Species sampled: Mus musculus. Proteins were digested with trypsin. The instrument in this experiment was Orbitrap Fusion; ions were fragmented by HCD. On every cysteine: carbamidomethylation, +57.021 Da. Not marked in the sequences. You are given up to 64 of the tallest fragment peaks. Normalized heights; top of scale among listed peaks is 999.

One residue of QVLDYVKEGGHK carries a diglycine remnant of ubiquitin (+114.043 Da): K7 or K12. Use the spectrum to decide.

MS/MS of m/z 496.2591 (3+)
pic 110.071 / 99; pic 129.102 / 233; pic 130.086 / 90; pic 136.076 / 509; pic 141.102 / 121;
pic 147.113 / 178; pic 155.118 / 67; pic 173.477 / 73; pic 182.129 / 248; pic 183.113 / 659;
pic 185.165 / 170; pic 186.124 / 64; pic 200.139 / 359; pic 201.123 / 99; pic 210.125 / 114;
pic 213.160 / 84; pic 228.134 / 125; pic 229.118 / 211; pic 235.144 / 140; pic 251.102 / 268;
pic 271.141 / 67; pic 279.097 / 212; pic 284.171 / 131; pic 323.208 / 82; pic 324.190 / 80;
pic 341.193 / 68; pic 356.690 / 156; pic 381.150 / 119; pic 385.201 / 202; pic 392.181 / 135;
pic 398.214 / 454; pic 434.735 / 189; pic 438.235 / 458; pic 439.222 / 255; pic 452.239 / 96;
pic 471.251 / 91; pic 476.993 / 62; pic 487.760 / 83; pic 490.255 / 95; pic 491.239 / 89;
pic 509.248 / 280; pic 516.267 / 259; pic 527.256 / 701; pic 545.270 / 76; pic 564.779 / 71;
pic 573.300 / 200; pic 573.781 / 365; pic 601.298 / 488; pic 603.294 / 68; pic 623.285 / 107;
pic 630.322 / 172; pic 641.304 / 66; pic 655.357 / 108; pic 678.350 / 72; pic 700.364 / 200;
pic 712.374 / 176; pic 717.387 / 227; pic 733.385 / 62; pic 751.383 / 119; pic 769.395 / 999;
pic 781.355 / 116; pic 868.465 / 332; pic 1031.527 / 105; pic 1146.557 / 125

It is K7, and not K12, that fits y1 at 147.113, y2 at 284.171 and y5 at 527.256. So it is K7: QVLDYVK[GG]EGGHK.

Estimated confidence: confident, 99%
Matched peaks: 769.395 y6, 527.256 y5, 136.076 immonium Y, 601.298 b5-H2O, 438.235 b4-H2O, 398.214 y4, 573.781 y9++, 200.139 a2, 868.465 y7, 509.248 y5-H2O, 251.102 int(DY-CO), 516.267 y8++, 439.222 b4-NH3, 129.102 y1-H2O, 279.097 int(DY), 229.118 int(LD), 385.201 y6++, 700.364 b6-H2O, 434.735 y7++, 147.113 y1, 630.322 y10++, 185.165 int(VL-CO), 392.181 int(LDY), 284.171 y2, 228.134 b2, 381.150 int(EGGH), 751.383 y6-H2O, 210.125 b2-H2O, 1031.527 y8, 201.123 int(LD-CO), 110.071 immonium H, 490.255 p-H2O+++, 130.086 y1-NH3, 213.160 int(VL), 323.208 b3-H2O, 324.190 b3-NH3, 341.193 y3